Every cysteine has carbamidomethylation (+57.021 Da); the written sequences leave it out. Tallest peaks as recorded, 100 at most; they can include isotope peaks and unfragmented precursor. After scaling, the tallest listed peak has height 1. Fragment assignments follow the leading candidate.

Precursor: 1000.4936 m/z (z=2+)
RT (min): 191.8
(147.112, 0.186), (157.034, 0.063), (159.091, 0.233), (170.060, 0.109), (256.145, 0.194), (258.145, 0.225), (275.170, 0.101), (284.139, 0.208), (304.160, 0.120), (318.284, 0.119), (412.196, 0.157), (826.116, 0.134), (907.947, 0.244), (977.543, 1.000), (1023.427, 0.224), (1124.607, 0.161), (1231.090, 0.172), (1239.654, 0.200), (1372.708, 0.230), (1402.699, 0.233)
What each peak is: 147.112 y1, 275.170 y2, 977.543 y8, 1124.607 y9, 1402.699 y11, 284.139 b2, 1023.427 b7, 258.145 y2-NH3, 256.145 a2, 412.196 int(PWQ), 159.091 imm. W
Likeliest peptide: WPWQYDFPPFFTIQK
How sure: secure, 99%
Mods: none; Theoretical neutral mass: 1998.9669 Da; Mass error: +2.9 ppm; Backbone bonds with an ion: 6 of 14; Source protein: Vacuolar protein-sorting-associated protein 25 (vps-25, Q9U354); Order not shown by the fragments: W1-P2, W3-Q4, Y5-D6, P8-I13

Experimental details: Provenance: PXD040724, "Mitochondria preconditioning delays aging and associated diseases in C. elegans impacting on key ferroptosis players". Sampled organism(s): Caenorhabditis elegans. The sample: material: whole worms; extract: tryptic digest of worm lysate. Protein cleavage by trypsin. Spectra were acquired on Q Exactive.